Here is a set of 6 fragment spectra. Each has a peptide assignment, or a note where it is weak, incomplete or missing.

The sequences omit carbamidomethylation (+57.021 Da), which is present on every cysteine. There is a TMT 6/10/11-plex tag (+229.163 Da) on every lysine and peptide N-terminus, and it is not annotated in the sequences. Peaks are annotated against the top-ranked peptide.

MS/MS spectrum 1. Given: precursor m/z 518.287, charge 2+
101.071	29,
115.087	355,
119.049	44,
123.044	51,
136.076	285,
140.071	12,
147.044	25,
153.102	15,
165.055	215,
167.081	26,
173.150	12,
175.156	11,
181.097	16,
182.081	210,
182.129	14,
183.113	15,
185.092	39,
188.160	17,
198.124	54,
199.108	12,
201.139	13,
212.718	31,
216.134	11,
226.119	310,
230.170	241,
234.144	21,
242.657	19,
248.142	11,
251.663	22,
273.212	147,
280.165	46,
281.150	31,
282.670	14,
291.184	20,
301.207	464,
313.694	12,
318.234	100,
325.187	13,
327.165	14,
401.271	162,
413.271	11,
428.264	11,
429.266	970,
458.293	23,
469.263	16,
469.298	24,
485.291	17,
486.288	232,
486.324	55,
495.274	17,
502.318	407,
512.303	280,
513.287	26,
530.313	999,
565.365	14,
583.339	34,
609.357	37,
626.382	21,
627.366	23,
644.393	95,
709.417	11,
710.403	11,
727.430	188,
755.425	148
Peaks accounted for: y1 at 182.08; y2 at 281.15; b1 at 301.21; b2 at 429.27; b3 at 530.31; b4 at 627.37; b5 at 755.43; b3-H2O at 512.30; b3-NH3 at 513.29; b4-H2O at 609.36; a1 at 273.21; a2 at 401.27; a3 at 502.32; a5 at 727.43; internal TP-H2O at 181.10; internal PQ-CO at 198.12; internal TP at 199.11; internal PQ at 226.12; internal PQV at 325.19; internal QTP at 327.17; imm. Q at 101.07; imm. Y at 136.08; whole tag at 230.17
Sequence: AQTPQVY
How sure: near certain

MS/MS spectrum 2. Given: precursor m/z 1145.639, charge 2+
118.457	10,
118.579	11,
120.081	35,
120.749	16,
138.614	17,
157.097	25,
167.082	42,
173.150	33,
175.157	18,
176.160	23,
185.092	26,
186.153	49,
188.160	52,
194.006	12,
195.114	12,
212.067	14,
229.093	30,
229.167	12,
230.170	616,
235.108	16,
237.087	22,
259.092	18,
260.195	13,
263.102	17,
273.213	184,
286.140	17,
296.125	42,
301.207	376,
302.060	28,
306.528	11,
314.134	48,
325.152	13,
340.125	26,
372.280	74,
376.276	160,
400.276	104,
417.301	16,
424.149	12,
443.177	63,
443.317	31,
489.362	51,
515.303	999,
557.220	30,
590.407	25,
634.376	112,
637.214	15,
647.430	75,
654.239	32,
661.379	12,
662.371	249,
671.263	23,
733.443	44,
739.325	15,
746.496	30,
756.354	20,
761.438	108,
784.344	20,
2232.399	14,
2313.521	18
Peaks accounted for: y1 at 376.28; y2 at 489.36; y3 at 590.41; y4 at 647.43; y5 at 746.50; b1 at 301.21; b2 at 400.28; b3 at 515.30; b4 at 662.37; b5 at 761.44; a1 at 273.21; a2 at 372.28; a4 at 634.38; a5 at 733.44; internal VG at 157.10; internal PS-H2O at 167.08; internal PS at 185.09; internal NN at 229.09; internal DF-CO at 235.11; internal EE at 259.09; internal DF at 263.10; internal PSE-H2O at 296.13; internal PSE at 314.13; internal PSEE at 443.18; internal PSEEN at 557.22; internal PSEENN at 671.26; imm. F at 120.08; whole tag at 230.17
Sequence: AVDFVPSEENNLVGTLK
How sure: near certain

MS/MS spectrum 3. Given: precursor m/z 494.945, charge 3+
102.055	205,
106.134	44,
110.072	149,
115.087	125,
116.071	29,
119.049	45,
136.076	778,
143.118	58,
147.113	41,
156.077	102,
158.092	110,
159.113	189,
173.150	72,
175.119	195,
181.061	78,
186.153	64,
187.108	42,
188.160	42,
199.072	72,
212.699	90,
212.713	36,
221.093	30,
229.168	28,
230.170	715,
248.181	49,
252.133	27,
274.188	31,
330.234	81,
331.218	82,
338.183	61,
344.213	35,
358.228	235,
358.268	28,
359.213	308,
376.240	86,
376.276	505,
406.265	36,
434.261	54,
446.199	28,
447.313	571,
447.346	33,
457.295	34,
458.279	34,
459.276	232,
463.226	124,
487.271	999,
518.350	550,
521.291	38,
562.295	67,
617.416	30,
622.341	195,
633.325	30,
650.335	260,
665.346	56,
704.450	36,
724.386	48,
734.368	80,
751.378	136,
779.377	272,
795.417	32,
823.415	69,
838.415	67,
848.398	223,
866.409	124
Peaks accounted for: y1 at 376.28; y2 at 447.31; y3 at 518.35; y4 at 617.42; y5 at 704.45; b1 at 359.21; b2 at 487.27; b3 at 650.34; b4 at 779.38; b5 at 866.41; y5-NH3^2 at 344.21; b5-H2O at 848.40; a1 at 331.22; a2 at 459.28; a3 at 622.34; a4 at 751.38; a5 at 838.42; internal SV-CO at 159.11; internal SV at 187.11; imm. E at 102.06; imm. Y at 136.08; whole tag at 230.17
Sequence: Q[Deamidated]QYESVAAK
How sure: toss-up
Other contenders: QQ[Deamidated]YESVAAK (long shot)
These differ only in where the modification sits.

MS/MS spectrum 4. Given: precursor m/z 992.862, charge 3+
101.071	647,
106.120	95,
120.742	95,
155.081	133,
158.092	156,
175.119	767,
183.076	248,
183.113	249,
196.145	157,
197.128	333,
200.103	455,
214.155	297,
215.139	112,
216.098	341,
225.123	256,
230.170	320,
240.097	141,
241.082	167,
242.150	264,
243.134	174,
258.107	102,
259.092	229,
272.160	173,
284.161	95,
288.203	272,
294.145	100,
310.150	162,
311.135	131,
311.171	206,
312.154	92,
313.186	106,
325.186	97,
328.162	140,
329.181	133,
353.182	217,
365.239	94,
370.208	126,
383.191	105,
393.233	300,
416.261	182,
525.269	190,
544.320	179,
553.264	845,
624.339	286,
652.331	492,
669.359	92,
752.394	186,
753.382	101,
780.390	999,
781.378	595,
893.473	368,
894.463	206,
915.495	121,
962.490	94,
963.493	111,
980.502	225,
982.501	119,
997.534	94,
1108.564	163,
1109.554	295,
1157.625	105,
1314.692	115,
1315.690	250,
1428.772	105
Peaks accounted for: y1 at 175.12; y2 at 288.20; y3 at 416.26; y4 at 544.32; y7 at 915.50; y9 at 1157.63; y11 at 1315.69; y12 at 1428.77; b1 at 393.23; b2 at 553.26; b3 at 652.33; b4 at 780.39; b5 at 893.47; b6 at 980.50; b7 at 1108.56; y1-NH3 at 158.09; b6-H2O at 962.49; b6-NH3 at 963.49; a1 at 365.24; a2 at 525.27; a3 at 624.34; a4 at 752.39; internal QA at 200.10; internal QL-CO at 214.16; internal LE-CO at 215.14; internal SQ at 216.10; internal LE-H2O at 225.12; internal EE-H2O at 241.08; internal QL at 242.15; internal LE at 243.13; internal EE at 259.09; internal ISA at 272.16; internal QLS-H2O at 311.17; internal IQA at 313.19; internal QAQ at 328.16; internal QLS at 329.18; internal QIQ at 370.21; imm. Q at 101.07; whole tag at 230.17
Sequence: YCVQLSQIQAQISALEEQ[Deamidated]LQQIR
How sure: very likely
Other contenders: YCVQLSQIQAQISALEEQLQ[Deamidated]QIR (long shot)
These differ only in where the modification sits.

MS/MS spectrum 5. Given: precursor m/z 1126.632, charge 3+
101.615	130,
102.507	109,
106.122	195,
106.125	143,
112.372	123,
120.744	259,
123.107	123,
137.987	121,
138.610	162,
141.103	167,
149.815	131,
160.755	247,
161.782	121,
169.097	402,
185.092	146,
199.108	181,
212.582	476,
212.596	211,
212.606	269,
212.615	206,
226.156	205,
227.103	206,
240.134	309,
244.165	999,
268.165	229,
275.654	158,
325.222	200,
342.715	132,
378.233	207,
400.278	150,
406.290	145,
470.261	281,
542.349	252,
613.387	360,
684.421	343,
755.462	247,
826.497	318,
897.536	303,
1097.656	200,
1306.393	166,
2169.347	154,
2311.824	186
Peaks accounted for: b2 at 400.28; b4 at 613.39; b5 at 684.42; b6 at 755.46
Sequence: AVVNAAIPAYHLRDLIKSM[Oxidation]LHDDPSR with an M+1 precursor
How sure: toss-up

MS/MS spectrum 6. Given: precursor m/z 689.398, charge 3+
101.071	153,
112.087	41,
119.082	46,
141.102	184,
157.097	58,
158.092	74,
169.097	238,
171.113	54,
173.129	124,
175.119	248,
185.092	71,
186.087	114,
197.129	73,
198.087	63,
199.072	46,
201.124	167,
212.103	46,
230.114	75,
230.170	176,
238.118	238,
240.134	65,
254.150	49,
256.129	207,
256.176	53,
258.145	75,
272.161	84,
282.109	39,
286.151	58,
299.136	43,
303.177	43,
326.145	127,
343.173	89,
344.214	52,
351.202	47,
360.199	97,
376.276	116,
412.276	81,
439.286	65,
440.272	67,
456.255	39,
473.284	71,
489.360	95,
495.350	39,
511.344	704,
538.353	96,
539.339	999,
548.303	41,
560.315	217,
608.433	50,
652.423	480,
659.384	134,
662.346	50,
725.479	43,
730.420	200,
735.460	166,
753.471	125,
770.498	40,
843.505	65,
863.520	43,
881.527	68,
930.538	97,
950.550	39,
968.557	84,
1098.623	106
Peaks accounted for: y1 at 175.12; y2 at 303.18; y3 at 360.20; y4 at 473.28; y5 at 560.32; y6 at 659.38; y7 at 730.42; y8 at 843.51; y9 at 930.54; y11 at 1098.62; b2 at 440.27; b3 at 539.34; b4 at 652.42; b5 at 753.47; b6 at 881.53; b7 at 968.56; y1-NH3 at 158.09; y2-NH3 at 286.15; y3-NH3 at 343.17; y4-NH3 at 456.26; b5-H2O at 735.46; b6-H2O at 863.52; b7-H2O at 950.55; a2 at 412.28; a3 at 511.34; a5 at 725.48; internal PA-CO at 141.10; internal SP-CO at 157.10; internal PA at 169.10; internal AV at 171.11; internal SL-CO at 173.13; internal SP at 185.09; internal GQ at 186.09; internal SL at 201.12; internal TQ-H2O at 212.10; internal TQ at 230.11; internal SPA-H2O at 238.12; internal AVS-H2O at 240.13; internal ASL-H2O at 254.15; internal SPA at 256.13; internal AVS at 258.15; internal ASL at 272.16; imm. Q at 101.07; imm. R-NH3 at 112.09; whole tag at 230.17
Sequence: D[Dehydrated]IVLTQSPASLAVSLGQR
How sure: very likely

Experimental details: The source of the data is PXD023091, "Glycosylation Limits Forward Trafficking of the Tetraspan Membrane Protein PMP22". The specimen is from Homo sapiens. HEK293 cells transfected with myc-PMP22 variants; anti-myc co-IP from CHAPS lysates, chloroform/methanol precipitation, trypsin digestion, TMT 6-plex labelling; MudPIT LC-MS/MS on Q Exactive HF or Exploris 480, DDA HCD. The sample: strain: HEK293; material: cell lysate; treatment: anti-myc co-immunoprecipitation (PMP22 bait); extract: anti-myc immunoprecipitate; method: TMT 6-plex, MudPIT LC-MS/MS. Cleavage enzyme: trypsin. Tandem mass spectra were obtained by HCD.